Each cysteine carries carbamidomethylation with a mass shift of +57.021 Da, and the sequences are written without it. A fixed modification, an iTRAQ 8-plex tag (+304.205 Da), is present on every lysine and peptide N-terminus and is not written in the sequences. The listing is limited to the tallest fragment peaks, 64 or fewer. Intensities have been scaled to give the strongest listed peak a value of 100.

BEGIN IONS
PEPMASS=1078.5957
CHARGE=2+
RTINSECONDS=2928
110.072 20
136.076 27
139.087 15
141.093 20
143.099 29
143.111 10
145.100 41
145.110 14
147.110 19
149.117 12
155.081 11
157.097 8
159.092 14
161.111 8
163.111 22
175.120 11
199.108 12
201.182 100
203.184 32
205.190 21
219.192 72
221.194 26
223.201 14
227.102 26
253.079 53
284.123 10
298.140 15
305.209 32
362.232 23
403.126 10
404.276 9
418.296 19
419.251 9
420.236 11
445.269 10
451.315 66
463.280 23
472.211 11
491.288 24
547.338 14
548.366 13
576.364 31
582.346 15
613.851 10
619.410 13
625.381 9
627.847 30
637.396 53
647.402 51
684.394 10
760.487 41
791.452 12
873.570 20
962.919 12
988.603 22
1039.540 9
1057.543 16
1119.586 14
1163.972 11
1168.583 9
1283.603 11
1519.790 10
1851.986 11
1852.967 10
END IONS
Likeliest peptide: GTLALIDEGETDWK (confidence 0.99)
Modified residues: only the fixed ones | Chemical formula: C82[13C]14H154N22[15N]2O31 | Theoretical neutral mass: 2155.1622 Da | Precursor error: +6.8 ppm | Matched intensity: 31% | Bonds covered: 10 of 13 | Organism: Penaeus vannamei | Precursor neutral mass: 2155.177 Da | Cleavage: one end was not made by the enzyme
Peak annotations: 159.092 W immonium, 362.232 b1+, 445.269 b2-H2O+, 451.315 y1+, 463.280 b2+, 548.366 a3+, 576.364 b3+, 619.410 a4+, 637.396 y2+, 647.402 b4+, 760.487 b5+, 873.570 b6+, 988.603 b7+, 1039.540 y6+, 1168.583 y7+, 1283.603 y8+, 1519.790 b12+

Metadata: Species of origin: Penaeus vannamei. Digested with trypsin. MS instrument: Q Exactive HF.